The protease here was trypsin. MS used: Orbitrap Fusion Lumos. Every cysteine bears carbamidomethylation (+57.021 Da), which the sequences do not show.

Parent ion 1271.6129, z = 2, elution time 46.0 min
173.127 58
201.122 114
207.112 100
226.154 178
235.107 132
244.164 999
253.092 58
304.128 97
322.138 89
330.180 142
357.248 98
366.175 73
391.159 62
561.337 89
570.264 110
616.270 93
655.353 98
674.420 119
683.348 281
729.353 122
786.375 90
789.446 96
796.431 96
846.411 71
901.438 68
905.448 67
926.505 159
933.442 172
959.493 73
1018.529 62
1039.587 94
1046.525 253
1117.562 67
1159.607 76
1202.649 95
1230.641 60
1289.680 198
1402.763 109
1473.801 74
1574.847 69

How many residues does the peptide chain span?
It has 23 residues.

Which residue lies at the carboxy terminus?
Lysine, K.

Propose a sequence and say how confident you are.
ISFSSSDEDTALSYLHDLGFIPK
Reliability: very strong, 99%

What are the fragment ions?
244.16  y2
357.25  y3
561.34  y5
674.42  y6
789.45  y7
926.51  y8
1039.59  y9
1202.65  y10
1289.68  y11
1402.76  y12
1473.80  y13
1574.85  y14
201.12  b2
226.15  y2-H2O
330.18  b3-H2O
173.13  a2
207.11  int(SF-CO)
235.11  int(SF)
253.09  int(HD)
304.13  int(SFS-H2O)
322.14  int(SFS)
366.18  int(LHD)

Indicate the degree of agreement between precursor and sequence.
Taking 1271.6210 as the calculated m/z, the error equals -6.4 ppm.

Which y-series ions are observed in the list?
y2, y3, y5, y6, y7, y8, y9, y10, y11, y12, y13 and y14.